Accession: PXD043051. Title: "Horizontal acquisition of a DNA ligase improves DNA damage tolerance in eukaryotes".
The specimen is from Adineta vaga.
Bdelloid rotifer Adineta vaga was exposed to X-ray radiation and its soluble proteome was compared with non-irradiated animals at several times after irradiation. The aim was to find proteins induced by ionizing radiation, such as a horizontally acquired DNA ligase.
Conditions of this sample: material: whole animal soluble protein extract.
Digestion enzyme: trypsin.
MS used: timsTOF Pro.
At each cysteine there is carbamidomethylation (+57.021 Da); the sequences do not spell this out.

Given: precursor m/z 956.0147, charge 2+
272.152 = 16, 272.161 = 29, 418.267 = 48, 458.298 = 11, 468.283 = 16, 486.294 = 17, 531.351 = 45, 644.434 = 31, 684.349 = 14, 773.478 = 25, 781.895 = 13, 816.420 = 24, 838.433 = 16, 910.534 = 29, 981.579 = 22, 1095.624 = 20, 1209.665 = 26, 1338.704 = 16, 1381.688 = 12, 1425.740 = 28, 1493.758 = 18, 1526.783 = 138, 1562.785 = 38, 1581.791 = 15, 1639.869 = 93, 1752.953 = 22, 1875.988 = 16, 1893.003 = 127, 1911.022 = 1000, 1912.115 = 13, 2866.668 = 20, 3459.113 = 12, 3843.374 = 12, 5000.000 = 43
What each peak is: y4 = 418.267, y5 = 531.351, y6 = 644.434, y7 = 773.478, y8 = 910.534, y9 = 981.579, y10 = 1095.624, y11 = 1209.665, y12 = 1338.704, y13 = 1425.740, y14 = 1526.783, y15 = 1639.869, y16 = 1752.953, b3 = 272.161, b5 = 486.294, b8 = 816.420, b14 = 1493.758, b5-H2O = 468.283, b7-H2O = 684.349, b15-H2O = 1562.785, b15-H2O 2+ = 781.895, b16-H2O 2+ = 838.433, a5 = 458.298, precursor = 1911.022
Best match: TGILTSENNAHEIISLAK 99%
Modified residues: none
Backbone bonds with an ion: 13 of 17
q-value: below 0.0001
Observed mass: 1910.015 Da